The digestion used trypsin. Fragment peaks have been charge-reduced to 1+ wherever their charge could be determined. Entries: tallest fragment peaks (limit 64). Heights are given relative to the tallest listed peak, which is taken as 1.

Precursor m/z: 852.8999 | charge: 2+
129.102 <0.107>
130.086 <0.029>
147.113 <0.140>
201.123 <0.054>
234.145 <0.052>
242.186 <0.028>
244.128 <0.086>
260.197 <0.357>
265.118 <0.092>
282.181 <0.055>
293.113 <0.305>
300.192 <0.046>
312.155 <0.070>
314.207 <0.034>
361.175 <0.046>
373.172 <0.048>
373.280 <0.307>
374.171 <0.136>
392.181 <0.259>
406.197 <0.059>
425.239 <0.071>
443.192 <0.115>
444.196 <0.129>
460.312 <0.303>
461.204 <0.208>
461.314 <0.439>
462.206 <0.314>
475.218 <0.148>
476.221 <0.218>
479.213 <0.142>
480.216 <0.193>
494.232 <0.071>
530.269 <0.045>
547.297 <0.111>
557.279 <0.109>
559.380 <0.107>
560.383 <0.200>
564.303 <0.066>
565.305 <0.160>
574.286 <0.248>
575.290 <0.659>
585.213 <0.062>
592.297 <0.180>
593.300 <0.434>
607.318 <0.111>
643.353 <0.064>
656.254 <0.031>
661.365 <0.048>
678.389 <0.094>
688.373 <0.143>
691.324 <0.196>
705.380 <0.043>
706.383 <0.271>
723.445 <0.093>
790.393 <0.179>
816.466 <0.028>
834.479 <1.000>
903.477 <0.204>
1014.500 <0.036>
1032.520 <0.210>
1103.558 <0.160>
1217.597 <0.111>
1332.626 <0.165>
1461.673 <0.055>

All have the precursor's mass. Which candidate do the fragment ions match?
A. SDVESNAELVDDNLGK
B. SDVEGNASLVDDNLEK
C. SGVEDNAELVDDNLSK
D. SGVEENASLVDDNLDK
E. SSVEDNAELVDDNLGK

Result: C, SGVEDNAELVDDNLSK.

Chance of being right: 0.99
Interpreted peaks: 147.11 y1 | 234.15 y2 | 691.32 y6 | 790.39 y7 | 903.48 y8 | 1032.52 y9 | 1103.56 y10 | 1217.60 y11 | 1332.63 y12 | 1461.67 y13 | 244.13 b3 | 373.17 b4 | 129.10 y1-H2O | 130.09 y1-NH3 | 1014.50 y9-H2O | 585.21 b6-NH3 | 656.25 b7-NH3